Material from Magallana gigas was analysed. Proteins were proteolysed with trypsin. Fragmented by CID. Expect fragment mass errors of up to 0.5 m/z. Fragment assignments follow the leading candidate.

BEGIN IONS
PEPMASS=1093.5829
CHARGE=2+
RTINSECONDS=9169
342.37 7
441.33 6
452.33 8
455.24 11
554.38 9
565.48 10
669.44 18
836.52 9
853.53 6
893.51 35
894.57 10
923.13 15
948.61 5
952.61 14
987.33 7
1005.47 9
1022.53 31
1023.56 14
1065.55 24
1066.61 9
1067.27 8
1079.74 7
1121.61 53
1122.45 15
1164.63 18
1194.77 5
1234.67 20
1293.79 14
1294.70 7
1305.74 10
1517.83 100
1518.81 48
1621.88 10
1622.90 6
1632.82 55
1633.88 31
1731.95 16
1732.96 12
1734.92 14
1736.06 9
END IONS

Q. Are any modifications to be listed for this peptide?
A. No, nothing to report.

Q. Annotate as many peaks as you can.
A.
452.33  y4
565.48  y5 +L
836.52  y8 +GDV
893.51  y9 +G
1022.53  y10 +E
1121.61  y11 +V
1234.67  y12 +I
1305.74  y13 +A
1517.83  y15 +PD
1632.82  y16 +D
1731.95  y17 +V
923.13  y18++ +I
342.37  b3 +IVE
455.24  b4 +I
554.38  b5 +V
669.44  b6 +D
952.61  b9 +PDA
1065.55  b10 +I
1164.63  b11 +V
1293.79  b12 +E
1621.88  b16
1734.92  b17 +L
1005.47  y10-NH3
853.53  a8
894.57  y9 iso1
1023.56  y10 iso1
1066.61  b10 iso1
1122.45  y11 iso1
1294.70  b12 iso1
1518.81  y15 iso1
1622.90  b16 iso1
1633.88  y16 iso1
1732.96  y17 iso1
1736.06  b17 iso1

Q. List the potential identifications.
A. IVEIVDPDAIVEGGDVLFTGK
Reliability: high

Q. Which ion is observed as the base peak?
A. The ion y15 accounts for m/z 1517.83: the last 15 residues (PDAIVEGGDVLFTGK), charge 1+.

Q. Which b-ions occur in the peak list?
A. b3, b4, b5, b6, b9, b10, b11, b12, b16 and b17.

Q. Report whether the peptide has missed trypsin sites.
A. There are none.

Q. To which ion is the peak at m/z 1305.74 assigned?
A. The peak at m/z 1305.74 belongs to y13, i.e. the last 13 residues (AIVEGGDVLFTGK), charge 1+.